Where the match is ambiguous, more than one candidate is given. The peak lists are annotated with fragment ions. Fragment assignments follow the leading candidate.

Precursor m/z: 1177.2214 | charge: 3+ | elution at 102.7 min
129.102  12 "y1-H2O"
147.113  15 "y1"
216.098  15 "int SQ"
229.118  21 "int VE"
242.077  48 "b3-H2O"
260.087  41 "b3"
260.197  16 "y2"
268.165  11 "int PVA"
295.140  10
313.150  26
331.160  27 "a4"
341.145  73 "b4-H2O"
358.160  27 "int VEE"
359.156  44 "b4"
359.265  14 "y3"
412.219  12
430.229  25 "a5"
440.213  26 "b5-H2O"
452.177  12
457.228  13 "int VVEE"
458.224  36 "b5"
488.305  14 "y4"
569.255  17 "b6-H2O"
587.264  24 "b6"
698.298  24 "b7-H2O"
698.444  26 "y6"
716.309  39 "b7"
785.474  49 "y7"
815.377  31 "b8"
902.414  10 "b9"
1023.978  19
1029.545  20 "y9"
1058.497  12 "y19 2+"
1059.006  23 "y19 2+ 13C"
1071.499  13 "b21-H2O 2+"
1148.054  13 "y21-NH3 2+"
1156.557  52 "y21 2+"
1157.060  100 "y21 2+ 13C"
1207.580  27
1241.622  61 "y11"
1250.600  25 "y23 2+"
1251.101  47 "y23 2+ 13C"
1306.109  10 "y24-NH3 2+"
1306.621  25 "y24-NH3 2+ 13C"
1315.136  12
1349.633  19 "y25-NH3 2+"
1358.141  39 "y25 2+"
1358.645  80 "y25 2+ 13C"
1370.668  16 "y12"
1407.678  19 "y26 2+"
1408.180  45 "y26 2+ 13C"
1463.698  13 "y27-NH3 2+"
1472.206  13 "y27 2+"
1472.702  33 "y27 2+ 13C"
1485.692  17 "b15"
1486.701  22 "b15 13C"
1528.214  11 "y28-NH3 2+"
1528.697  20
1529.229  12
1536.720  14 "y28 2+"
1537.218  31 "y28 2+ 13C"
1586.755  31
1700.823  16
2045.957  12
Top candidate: N(deam)GSVVEEVSQSTPVASQESKDEPDEDSPLEVLK, very high, 99%
Modifications: deamidation on N1
Chemical formula: C147H237N37O63
Matched intensity: 88%
Bonds covered: 20 of 32
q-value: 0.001
Taxon: Marchantia polymorpha
Neutral mass: 3528.642 Da
Stretches of unproven order: N1-S3, S11-T12, P13-V14, S16-D21, P23-D24, E25-D26, P28-L29

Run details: Source organism: Marchantia polymorpha. The protease here was trypsin. Recorded with HCD fragmentation (instrument: Orbitrap Exploris 480).